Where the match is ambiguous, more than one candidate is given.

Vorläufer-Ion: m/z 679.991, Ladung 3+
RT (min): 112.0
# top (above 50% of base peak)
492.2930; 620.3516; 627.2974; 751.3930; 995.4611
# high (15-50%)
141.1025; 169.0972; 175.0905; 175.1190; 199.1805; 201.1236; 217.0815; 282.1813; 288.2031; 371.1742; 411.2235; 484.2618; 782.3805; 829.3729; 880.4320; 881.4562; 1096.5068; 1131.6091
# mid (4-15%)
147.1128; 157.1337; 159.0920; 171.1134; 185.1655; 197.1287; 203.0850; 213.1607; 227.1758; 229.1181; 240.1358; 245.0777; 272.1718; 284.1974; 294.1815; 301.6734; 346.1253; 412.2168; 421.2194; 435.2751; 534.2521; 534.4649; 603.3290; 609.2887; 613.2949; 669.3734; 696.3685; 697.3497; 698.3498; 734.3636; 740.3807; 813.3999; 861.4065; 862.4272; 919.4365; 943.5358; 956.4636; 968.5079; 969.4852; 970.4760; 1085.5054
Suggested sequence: MAPAIETDLTDEMQGFLR
Reliability: high, 99%
PTMs: none; Explained intensity: 70%; Backbone bonds with an ion: 14 of 17; Measured neutral mass: 2036.951 Da
Peak annotations:
175.1190,y1
288.2031,y2
435.2751,y3
492.2930,y4
620.3516,y5
751.3930,y6
880.4320,y7
995.4611,y8
1096.5068,y9
203.0850,b2
371.1742,b4
484.2618,b5
613.2949,b6
829.3729,b8
603.3290,y5-NH3
734.3636,y6-NH3
862.4272,y7-H2O
861.4065,y15-NH3²⁺
175.0905,a2
141.1025,AP-CO internal
169.0972,AP internal
201.1236,DL-CO internal
217.0815,TD internal
229.1181,DL internal
240.1358,APA internal
245.0777,DE internal
282.1813,PAI internal
346.1253,ETD internal
411.2235,PAIE internal
627.2974,PAIETD internal

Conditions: In terms of species, the sample is from Methylocystis hydrogenophila. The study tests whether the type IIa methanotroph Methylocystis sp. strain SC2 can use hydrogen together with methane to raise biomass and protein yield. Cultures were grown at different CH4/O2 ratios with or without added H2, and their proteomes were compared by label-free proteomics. Sample conditions: strain: SC2; material: cells. The proteins were cleaved with trypsin. Instrument = Q Exactive.